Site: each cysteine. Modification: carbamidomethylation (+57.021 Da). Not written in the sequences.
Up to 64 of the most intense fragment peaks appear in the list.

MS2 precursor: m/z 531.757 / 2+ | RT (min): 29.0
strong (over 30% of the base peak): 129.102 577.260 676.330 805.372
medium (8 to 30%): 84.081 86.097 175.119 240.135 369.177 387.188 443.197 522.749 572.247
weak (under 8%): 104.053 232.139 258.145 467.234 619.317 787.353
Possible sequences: {"(ac)-SKEVSEEGR": "99%"}
Formula: C42H71N13O19
Monoisotopic mass: 1061.4989 Da
Intensity explained: 64%
Bonds covered: 6 of 8
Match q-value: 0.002
Protein match: Probable aquaporin PIP2-8 (PIP2-8, Q9ZVX8)
Location: 2-10
Taxon: Arabidopsis thaliana
Labelled peaks: y1+ +R (175.119), y2+ +G (232.139), y5+ +SEE (577.260), y6+ +V (676.330), y7+ +E (805.372), y8++ +K (467.234), b2+ +(ac)-SK (258.145), b3+ +E (387.188), y7-H2O+ (787.353), b2-H2O+ (240.135), b3-H2O+ (369.177), precursor-H2O++ (522.749), K-NH3 immonium (84.081)

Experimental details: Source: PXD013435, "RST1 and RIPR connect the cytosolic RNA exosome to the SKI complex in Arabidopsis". Sample source (organism): Arabidopsis thaliana. Sample conditions: strain: Col-0; material: flower buds. enzyme=trypsin. For these measurements the instrument was Q Exactive.